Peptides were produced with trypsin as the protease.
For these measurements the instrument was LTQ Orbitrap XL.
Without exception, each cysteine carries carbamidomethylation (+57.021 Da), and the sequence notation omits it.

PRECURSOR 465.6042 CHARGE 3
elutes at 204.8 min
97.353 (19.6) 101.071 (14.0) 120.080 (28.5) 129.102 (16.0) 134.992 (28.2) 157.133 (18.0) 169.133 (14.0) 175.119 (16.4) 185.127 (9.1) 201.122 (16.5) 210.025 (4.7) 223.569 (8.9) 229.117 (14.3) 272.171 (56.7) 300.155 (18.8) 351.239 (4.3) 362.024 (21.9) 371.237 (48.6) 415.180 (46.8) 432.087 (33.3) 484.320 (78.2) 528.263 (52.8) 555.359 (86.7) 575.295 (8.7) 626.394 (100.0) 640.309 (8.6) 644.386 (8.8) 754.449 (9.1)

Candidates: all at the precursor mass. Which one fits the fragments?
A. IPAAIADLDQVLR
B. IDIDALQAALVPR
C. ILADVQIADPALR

The answer is IDIDALQAALVPR, option B. Number of matched b and y ions: 1 for A, 9 for B and 1 for C.

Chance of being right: 0.99
Interpreted peaks: 175.12 = y1, 272.17 = y2, 371.24 = y3, 484.32 = y4, 555.36 = y5, 626.39 = y6, 754.45 = y7, 229.12 = b2, 528.26 = b5, 201.12 = a2, 157.13 = int. AL-CO, 185.13 = int. AL, 300.16 = int. IDA, 415.18 = int. DIDA, 101.07 = imm. Q